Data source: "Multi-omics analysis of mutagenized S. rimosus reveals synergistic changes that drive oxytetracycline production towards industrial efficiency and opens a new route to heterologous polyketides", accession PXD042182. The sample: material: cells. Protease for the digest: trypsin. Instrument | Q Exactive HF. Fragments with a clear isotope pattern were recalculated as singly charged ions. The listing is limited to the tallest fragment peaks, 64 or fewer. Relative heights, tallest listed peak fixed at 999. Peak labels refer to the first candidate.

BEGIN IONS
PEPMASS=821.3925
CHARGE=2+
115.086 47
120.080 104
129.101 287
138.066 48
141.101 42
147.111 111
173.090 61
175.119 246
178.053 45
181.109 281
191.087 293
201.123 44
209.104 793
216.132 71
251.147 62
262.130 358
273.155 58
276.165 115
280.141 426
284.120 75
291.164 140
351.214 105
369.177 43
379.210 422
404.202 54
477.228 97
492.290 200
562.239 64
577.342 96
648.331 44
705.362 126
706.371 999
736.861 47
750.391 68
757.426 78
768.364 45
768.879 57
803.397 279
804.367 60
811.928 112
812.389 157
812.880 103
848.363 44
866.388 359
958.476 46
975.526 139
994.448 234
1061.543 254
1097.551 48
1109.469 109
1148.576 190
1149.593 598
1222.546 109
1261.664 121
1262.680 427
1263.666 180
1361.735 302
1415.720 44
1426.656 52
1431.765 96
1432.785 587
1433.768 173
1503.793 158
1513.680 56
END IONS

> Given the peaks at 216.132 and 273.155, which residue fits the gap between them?
Observed 57.023, residue mass 57.021, matched to glycine (G).

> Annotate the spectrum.
147.111 y(1), 291.164 y(3), 477.228 y(5), 866.388 y(8), 994.448 y(10), 1109.469 y(11), 1222.546 y(12), 1426.656 y(14), 1513.680 y(15), 216.132 b(2), 273.155 b(3), 648.331 b(6), 705.362 b(7), 129.101 y(1)-H2O, 848.363 y(8)-H2O, 812.389 p-H2O++, 812.880 p-NH3++, 120.080 F immonium

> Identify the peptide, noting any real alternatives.
KSGFLDGAPYEGEGSK
Posterior probability: 99%

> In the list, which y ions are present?
y1, y3, y5, y8, y10, y11, y12, y14 and y15.

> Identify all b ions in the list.
b2, b3, b6 and b7.